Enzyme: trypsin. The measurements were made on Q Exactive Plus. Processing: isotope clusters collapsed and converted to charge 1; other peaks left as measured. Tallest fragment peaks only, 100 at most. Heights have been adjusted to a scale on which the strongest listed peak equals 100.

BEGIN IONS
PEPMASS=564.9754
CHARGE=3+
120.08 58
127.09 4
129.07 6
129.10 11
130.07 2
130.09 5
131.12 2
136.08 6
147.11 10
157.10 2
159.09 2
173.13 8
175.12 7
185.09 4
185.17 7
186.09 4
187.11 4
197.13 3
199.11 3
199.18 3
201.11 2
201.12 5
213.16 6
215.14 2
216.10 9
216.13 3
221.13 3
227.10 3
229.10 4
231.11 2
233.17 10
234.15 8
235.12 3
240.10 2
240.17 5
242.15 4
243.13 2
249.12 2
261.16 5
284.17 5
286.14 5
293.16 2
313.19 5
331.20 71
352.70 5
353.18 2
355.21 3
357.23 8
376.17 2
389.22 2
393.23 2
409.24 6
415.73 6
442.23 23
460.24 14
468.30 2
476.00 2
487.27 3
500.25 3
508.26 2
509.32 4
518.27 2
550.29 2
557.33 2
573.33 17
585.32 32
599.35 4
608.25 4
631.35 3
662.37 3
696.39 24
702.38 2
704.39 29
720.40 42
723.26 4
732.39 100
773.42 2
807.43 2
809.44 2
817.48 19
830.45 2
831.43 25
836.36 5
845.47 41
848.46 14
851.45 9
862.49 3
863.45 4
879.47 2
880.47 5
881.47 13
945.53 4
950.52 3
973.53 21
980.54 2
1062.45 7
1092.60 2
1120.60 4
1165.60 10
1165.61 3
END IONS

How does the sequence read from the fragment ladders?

With a charge of 3+, the precursor at m/z 564.9754 amounts to 1691.904 Da as a neutral molecule.

y series, read from the C-terminus, beginning at water plus a proton (19.018):
y1 147.11: +128.09 = K
y2 234.15: +87.04 = S
y3 331.20: +97.05 = P
y4 460.24: +129.04 = E
y5 573.33: +113.09 = L/I
y6 720.40: +147.07 = F
y7 848.46: +128.06 = Q
Delta mass, final y ion to intact peptide (MH+): 844.45 = an unread stretch

b ladder as read from the N-terminus, with a proton (1.007) as the base:
b2 201.12: +200.11 = a gap that could be L/I + S, or T + V
b3 357.23: +156.11 = R
b5 585.32: +228.09 = a gap that could be M + P, or N + N
b6 732.39: +147.07 = F
b7 845.47: +113.08 = L/I
b8 973.53: +128.06 = Q
b9 1120.60: +147.07 = F

Partial sequence: [gap 200.11]R[gap 228.09]FLQFLEPSK. Leu and Ile weigh the same, so both are written L.

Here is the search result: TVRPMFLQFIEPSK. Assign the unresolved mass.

200.11 = TV (calculated 200.116)
228.09 = PM (calculated 228.093)
Whole peptide: calculated 1691.907 Da, measured 1691.904.

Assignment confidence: 0.99
Identified fragments: b(6) (732.39), y(3) (331.20), Imm-F (120.08), y(6) (720.40), b(7) (845.47), b(5) (585.32), a(6) (704.39), y(7)-17 (831.43), y(4)-18 (442.23), b(8) (973.53), a(7) (817.48), y(5) (573.33), y(4) (460.24), y(7) (848.46), y(1)-18 (129.10), y(1) (147.11), internal FL-28 (233.17), a(2) (173.13), y(2) (234.15), b(3) (357.23), y(7)-18^2 (415.73), internal FL (261.16), y(3)-18 (313.19), b(2) (201.12), y(1)-17 (130.09), internal PS (185.09), a(8) (945.53), b(9) (1120.60), internal LQ (242.15), internal PM (229.10), internal EP-28 (199.11), internal EP (227.10), b(8)^2 (487.27), y(2)-18 (216.13), y(3)-18^2 (157.10), internal IE (243.13), b(5)^2 (293.16), y(6)-18 (702.38), a(9) (1092.60), a(5) (557.33), internal PMF (376.17), internal FLQ (389.22), internal PM-28 (201.11), internal IE-28 (215.14)